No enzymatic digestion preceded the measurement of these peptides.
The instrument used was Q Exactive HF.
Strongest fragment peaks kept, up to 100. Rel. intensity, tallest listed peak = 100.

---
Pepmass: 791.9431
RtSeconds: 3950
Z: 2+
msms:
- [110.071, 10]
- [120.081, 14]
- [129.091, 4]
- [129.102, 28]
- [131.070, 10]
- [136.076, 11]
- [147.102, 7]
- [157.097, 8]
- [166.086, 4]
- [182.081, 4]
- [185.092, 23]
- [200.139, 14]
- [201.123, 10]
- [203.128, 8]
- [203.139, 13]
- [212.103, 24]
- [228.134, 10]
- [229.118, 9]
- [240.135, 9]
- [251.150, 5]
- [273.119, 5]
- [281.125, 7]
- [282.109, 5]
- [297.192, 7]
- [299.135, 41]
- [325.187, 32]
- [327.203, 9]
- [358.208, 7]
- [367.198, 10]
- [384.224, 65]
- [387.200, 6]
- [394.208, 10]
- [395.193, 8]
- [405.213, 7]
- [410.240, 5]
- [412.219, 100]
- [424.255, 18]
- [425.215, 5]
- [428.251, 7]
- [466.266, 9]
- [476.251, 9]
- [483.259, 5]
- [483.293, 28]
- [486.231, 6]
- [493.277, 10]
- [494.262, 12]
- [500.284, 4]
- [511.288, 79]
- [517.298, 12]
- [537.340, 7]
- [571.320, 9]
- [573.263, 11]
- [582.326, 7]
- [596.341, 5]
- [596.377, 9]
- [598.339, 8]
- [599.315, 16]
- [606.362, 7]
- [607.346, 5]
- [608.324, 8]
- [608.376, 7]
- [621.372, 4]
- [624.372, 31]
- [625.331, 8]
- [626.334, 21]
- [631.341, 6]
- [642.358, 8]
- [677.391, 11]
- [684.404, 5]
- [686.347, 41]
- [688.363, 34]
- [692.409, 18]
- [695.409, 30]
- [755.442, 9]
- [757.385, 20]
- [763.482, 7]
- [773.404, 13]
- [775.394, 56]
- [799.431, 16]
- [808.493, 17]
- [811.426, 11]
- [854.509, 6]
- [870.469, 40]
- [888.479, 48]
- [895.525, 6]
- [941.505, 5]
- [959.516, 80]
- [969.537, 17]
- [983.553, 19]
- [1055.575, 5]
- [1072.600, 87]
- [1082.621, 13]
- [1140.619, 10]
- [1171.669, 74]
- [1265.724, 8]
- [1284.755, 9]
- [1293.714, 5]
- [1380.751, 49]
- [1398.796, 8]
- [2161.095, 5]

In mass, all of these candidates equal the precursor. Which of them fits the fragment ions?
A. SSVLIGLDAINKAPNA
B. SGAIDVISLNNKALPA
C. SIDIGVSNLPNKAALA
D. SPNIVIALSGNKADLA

Option D: SPNIVIALSGNKADLA.

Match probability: 99%
Fragment ions:
157.097,a2
185.092,b2
200.139,int KA
201.123,int LS
203.139,y2
212.103,int PN
228.134,int NI
229.118,int DL
281.125,b3-H2O
282.109,b3-NH3
299.135,b3
325.187,int PNI
327.203,int NIV
384.224,a4
387.200,int SGNK
394.208,b4-H2O
395.193,b4-NH3
412.219,b4
424.255,int PNIV
428.251,int KADL
483.293,a5
493.277,b5-H2O
494.262,b5-NH3
511.288,b5
517.298,y5
537.340,int PNIVI
596.377,a6
606.362,b6-H2O
607.346,b6-NH3
608.376,int PNIVIA
624.372,b6
631.341,y6
688.363,y7
695.409,b7
757.385,y8-H2O
775.394,y8
808.493,b8
870.469,y9-H2O
888.479,y9
895.525,b9
941.505,y10-H2O
959.516,y10
1055.575,y11-NH3
1072.600,y11
1171.669,y12
1265.724,b13
1284.755,y13
1380.751,b14
1398.796,y14